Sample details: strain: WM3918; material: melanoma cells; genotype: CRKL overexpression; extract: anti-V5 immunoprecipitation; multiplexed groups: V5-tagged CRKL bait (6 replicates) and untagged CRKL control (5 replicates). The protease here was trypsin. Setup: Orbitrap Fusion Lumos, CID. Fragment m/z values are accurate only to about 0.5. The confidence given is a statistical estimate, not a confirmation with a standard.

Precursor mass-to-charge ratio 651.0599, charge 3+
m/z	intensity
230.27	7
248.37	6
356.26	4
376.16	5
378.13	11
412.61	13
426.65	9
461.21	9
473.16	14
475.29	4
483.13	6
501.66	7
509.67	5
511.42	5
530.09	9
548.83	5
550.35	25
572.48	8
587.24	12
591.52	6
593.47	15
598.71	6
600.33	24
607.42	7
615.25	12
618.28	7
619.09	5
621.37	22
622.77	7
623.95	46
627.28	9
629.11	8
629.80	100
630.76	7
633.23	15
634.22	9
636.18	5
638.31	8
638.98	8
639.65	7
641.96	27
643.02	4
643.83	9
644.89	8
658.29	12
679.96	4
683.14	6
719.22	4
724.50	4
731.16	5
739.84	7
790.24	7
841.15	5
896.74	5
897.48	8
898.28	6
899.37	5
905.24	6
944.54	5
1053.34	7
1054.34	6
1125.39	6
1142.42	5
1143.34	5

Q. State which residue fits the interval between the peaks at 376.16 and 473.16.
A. Gap 97.00: proline (P), residue mass 97.05.

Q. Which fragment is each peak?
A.
m/z 376.16: y1 +K(tmt)
m/z 473.16: y2 +P
m/z 905.24: y6
m/z 501.66: y7++ +P
m/z 550.35: y8++ +P
m/z 598.71: y9++ +P
m/z 587.24: b1 +(tmt)-K(tmt)
m/z 658.29: b2 +A
m/z 378.13: b3++ +P
m/z 426.65: b4++ +P
m/z 572.48: b7++ +PPP
m/z 622.77: b8++ +T
m/z 739.84: b10++ +SM(ox)
m/z 790.24: y5-H2O
m/z 638.31: y10-H2O++

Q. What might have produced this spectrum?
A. (tmt)-K(tmt)APPPPPTSM(ox)PK(tmt) (0.99)

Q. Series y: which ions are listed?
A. y1, y2, y6, y7, y8 and y9.